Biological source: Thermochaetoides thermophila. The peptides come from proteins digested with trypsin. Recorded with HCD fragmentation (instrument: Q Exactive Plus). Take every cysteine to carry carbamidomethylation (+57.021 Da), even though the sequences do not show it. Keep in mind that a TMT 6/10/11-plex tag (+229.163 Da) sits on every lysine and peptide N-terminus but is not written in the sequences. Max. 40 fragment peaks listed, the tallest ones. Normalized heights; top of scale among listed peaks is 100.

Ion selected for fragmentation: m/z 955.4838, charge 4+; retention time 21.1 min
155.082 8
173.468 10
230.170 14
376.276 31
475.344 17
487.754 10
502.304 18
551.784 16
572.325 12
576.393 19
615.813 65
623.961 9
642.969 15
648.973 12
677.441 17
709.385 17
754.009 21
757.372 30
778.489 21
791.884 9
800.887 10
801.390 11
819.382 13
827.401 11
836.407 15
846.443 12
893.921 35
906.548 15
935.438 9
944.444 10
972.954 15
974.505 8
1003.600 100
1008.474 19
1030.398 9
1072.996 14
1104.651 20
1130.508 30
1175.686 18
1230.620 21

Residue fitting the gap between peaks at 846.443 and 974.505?
The observed gap, 128.062, agrees with the residue mass of glutamine (Q), 128.059.

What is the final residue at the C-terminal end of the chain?
K, lysine.

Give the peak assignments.
y1	376.276
y2	475.344
y3	576.393
y4	677.441
y5	778.489
y7	906.548
y8	1003.600
y8(2+)	502.304
y9	1104.651
y10	1175.686
b4	572.325
b5	709.385
b6	846.443
b7	974.505
b7(2+)	487.754
b8(2+)	551.784
b9	1230.620
b9(2+)	615.813
b12(2+)	757.372
b13(2+)	800.887
b14(2+)	836.407
b15(2+)	893.921
b16(2+)	944.444
b17(2+)	972.954
b17(3+)	648.973
b18(2+)	1008.474
b19(2+)	1072.996
b20(2+)	1130.508
b20(3+)	754.009
b13-H2O(2+)	791.884
b14-H2O(2+)	827.401
b16-H2O(2+)	935.438
int. PG	155.082
whole tag	230.170
b13(2+) 13C	801.390

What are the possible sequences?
{"AAAEHHQQQPGESADTGAEDLTAVATPGATTTVK": "confident"}

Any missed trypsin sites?
None were missed.